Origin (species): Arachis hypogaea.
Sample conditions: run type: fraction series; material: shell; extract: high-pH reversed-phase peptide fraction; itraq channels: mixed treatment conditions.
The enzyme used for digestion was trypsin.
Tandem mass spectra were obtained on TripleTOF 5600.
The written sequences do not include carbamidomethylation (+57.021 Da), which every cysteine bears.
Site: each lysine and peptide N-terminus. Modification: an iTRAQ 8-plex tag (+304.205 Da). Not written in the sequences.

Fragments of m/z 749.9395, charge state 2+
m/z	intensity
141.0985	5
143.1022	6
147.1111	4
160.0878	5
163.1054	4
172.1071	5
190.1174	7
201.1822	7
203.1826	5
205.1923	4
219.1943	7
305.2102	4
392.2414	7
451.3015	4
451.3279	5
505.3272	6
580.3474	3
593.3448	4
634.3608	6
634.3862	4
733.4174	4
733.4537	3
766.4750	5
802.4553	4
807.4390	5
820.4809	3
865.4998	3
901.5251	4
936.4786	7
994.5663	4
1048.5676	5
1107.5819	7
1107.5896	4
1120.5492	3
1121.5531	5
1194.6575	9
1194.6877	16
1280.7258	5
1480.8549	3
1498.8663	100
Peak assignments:
y4 766.4750
y6 994.5663
b1 392.2414
b2 505.3272
b3 634.3608
b4 733.4537
b5 820.4809
b7 1048.5676
b5-H2O 802.4553
b6-H2O 901.5251
intact tag 305.2102
Rank 1: SIEVSVEK
Certainty: 0.99
PTMs: only the fixed ones | Elemental formula: C52[13C]14H115N15[15N]2O21 | Monoisotopic mass: 1497.8864 Da | Precursor error: -14.6 ppm | Cleavages seen: 6 of 7 | Order taken from the database: V6-E7